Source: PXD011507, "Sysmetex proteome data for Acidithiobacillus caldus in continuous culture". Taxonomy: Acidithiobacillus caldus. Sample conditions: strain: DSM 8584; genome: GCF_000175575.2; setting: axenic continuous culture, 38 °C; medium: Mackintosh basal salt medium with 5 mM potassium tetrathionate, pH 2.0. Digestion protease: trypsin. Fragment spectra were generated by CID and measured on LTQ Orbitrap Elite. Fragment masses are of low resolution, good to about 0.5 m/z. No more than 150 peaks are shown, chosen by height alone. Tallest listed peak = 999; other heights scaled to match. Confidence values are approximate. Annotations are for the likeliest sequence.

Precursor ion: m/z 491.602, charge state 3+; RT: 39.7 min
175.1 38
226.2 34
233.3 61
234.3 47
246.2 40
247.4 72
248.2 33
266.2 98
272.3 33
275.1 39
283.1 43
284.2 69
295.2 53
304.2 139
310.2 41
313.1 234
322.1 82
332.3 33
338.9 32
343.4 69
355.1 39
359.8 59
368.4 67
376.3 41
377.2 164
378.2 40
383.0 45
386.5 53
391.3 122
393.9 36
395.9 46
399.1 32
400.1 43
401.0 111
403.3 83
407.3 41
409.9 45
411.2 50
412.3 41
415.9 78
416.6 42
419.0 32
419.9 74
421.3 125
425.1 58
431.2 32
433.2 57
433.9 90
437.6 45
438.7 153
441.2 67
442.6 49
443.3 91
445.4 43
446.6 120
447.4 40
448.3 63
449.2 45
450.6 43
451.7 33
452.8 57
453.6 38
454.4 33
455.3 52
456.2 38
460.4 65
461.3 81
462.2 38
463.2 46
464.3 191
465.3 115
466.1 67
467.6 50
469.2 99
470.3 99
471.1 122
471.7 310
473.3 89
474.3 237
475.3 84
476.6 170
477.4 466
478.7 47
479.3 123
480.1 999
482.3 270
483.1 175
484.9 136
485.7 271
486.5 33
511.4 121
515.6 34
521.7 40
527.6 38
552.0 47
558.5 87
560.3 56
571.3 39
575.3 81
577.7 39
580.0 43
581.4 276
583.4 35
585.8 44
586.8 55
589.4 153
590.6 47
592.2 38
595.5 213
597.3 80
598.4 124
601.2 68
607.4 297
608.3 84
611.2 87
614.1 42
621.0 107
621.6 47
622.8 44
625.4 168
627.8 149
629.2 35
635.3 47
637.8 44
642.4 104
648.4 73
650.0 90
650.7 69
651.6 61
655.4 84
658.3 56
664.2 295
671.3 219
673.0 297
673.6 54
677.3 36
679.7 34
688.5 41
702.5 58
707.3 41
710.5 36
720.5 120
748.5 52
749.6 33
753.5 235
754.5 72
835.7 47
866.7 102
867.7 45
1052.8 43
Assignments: y2 at 284.2, y3 at 421.3, y4 at 607.4, y5 at 720.5, b4 at 511.4, b5 at 625.4, b6 at 753.5, b6^2 at 377.2, b7 at 866.7, b7^2 at 433.9, b9^2 at 595.5, b10^2 at 664.2, y2-18 at 266.2, y3-18 at 403.3, y4-18 at 589.4, y4^2 or b5-18^2 at 304.2, y4-18+i at 590.6, y4+i at 608.3, b6+i at 754.5, b7+i at 867.7
Putative peptide: (carb)-RIPTNQLWHHK [0.85]
Mods: carbamylation on the N-terminus; Molecular formula: C66H101N23O16; Theoretical neutral mass: 1471.7797 Da; Precursor neutral mass: 1471.784 Da